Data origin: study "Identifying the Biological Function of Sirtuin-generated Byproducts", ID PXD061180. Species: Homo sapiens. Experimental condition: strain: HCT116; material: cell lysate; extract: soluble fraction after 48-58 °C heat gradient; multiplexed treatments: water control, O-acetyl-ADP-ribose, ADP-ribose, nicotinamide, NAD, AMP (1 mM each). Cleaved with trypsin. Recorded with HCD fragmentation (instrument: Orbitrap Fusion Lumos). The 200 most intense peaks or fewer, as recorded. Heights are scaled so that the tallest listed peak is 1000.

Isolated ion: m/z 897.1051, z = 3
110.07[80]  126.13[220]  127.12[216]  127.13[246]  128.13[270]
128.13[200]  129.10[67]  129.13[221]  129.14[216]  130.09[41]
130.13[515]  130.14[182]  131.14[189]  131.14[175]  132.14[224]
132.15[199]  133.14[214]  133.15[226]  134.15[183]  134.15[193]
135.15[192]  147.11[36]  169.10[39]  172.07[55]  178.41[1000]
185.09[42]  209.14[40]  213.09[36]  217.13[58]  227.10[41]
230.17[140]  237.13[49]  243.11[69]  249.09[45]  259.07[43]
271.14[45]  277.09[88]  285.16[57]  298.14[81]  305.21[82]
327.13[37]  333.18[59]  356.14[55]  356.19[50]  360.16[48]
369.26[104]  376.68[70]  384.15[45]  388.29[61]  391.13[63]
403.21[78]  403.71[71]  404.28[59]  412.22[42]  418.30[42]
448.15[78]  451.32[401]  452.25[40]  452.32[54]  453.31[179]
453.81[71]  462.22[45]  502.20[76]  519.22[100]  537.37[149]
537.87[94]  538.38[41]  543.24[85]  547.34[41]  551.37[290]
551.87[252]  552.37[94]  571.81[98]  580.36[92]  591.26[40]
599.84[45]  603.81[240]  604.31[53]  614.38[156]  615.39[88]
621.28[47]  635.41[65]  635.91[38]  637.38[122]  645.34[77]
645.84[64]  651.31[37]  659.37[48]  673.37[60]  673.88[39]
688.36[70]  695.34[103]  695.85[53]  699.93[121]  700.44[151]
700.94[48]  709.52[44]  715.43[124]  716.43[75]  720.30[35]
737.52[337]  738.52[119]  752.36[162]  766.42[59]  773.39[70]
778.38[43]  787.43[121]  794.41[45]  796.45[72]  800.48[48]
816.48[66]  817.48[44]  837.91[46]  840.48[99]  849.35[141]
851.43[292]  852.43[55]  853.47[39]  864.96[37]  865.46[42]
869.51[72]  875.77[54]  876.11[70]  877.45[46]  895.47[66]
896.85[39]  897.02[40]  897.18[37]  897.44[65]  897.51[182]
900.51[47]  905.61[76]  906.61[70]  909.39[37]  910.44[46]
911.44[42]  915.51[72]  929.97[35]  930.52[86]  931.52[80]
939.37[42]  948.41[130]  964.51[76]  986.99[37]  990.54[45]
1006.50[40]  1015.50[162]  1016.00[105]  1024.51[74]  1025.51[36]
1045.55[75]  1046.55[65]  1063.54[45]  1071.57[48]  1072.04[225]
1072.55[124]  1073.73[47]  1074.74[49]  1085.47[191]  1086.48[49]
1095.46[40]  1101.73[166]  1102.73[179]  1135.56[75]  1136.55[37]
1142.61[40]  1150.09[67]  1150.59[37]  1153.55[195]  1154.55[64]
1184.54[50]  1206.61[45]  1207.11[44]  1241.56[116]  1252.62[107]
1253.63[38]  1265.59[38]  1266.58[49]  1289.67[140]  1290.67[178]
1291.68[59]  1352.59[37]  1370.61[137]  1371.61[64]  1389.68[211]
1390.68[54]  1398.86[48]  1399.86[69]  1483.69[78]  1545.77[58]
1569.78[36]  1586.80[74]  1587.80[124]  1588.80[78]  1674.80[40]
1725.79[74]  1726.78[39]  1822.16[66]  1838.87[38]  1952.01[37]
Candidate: M[Oxidation]ENGVLGNALEGVHVEEEEGEK[TMTpro] 99%
Mods: oxidation on M1 and a TMTpro tag on K22
Molecular formula: C106[13C]7H182N28[15N]2O43S
Calculated monoisotopic mass: 2688.2873 Da
Precursor error: +2.3 ppm
Taxon: Homo sapiens
Measured neutral mass: 2688.293 Da
Order not fixed by the main ion series: M1-E2, L6-G7, A9-L10, G12-V13
Ions assigned: y1 +K[TMTpro] = 451.32, y2 +E = 580.36, y3 +G = 637.38, y4 +E = 766.42, y5 +E = 895.47, y6 +E = 1024.51, y7 +E = 1153.55, y8 +V = 1252.62, y9 +H = 1389.68, y9(2+) = 695.34, y11 +GV = 1545.77, y11(2+) = 773.39, y12 +E = 1674.80, y12(2+) = 837.91, y14(2+) +AL = 929.97, y15(2+) +N = 986.99, y17(2+) +LG = 1072.04, y19(2+) +GV = 1150.09, b2 +M[Oxidation]E = 277.09, b3 +N = 391.13, b4 +G = 448.15, y5-H2O = 877.45, y6-H2O = 1006.50, y17-NH3(2+) = 1063.54, b2-CH4SO = 213.09, b2-H2O = 259.07, b3-CH4SO = 327.13, b4-CH4SO = 384.15, a2 = 249.09, parent-CH4SO(3+) = 875.77, internal GNA = 243.11, internal NGV = 271.14, internal LGN = 285.16, internal LGNA = 356.19, Imm-H = 110.07, whole tag = 305.21, reporter = 126.13, reporter = 127.12, reporter = 127.13, reporter = 128.13, reporter = 128.13, reporter = 129.13, reporter = 129.14, reporter = 130.13, reporter = 130.14, reporter = 131.14, reporter = 131.14, reporter = 132.14, reporter = 132.15, reporter = 133.14, reporter = 133.15, reporter = 134.15, reporter = 134.15, reporter = 135.15, y1 13C = 452.32, y9(2+) 13C = 695.85, parent-CH4SO(3+) 13C = 876.11, y6 13C = 1025.51, y17(2+) 13C = 1072.55, y19(2+) 13C = 1150.59, y7 13C = 1154.55, y8 13C = 1253.63, y9 13C = 1390.68